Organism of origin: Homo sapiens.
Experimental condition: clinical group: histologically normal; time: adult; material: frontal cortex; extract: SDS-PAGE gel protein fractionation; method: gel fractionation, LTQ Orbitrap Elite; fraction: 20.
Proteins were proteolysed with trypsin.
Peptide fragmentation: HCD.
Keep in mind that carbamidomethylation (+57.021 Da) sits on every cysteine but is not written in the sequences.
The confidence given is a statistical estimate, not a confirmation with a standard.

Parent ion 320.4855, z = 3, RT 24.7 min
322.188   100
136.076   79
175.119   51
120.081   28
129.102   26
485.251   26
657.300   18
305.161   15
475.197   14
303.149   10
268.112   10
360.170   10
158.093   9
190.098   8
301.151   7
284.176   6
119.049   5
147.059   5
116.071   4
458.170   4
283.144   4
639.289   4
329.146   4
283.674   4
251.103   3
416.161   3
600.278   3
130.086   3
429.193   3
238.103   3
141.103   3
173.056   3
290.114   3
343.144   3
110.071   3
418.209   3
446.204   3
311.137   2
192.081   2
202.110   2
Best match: [Carbamyl]-MKGDYFR
Confidence: high
Runners-up: none
Modifications: carbamylation on the N-terminus
Calculated mass: 958.4331 Da
Annotation: 322.188 [y2], 136.076 [Imm-Y], 175.119 [y1], 120.081 [Imm-F], 485.251 [y3], 657.300 [y5], 305.161 [y2-17], 475.197 [b4], 303.149 [b2], 360.170 [b3], 158.093 [y1-17], 301.151 [int KGD], 147.059 [a1], 458.170 [b4-17], 283.144 [int YF-28], 639.289 [y5-18], 600.278 [y4], 238.103 [b4^2], 173.056 [int GD], 343.144 [b3-17], 311.137 [int YF]